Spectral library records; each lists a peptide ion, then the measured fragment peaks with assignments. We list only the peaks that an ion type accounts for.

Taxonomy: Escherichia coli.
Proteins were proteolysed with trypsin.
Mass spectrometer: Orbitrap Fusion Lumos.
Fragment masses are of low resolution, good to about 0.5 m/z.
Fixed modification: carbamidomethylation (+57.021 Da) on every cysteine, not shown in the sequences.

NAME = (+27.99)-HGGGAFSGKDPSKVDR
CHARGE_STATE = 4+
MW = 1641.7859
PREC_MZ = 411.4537
mz         Rel. Int.  label
157.1      58         y1-18
166.1      26         b1
169.1      17         b4^2+
175.1      74         y1
223.1      23         b2
280.1      27         b3
290.2      15         y2
319.1      21         b4-18
337.1      100        b4
351.2      24         y6^2+
380.2      33         a5
389.2      42         y3
408.2      58         b5
517.3      27         y4
604.2      38         y5
701.4      83         y6
702.4      25         y6 13C
$$$$
Confidence in the match: fairly high

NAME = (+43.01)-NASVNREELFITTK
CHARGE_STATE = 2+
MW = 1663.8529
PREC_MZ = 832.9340
mz         Rel. Int.  label
147.1      50         y1
158.1      33         b1
229.1      20         b2
248.2      34         y2
298.1      19         b3-18
349.2      24         y3
397.1      13         b4-18
398.2      13         b4-17
512.2      17         b5-17
943.4      100        b8
1056.4     36         b9
1203.5     23         b10
1288.6     18         a11
$$$$
Confidence in the match: fairly high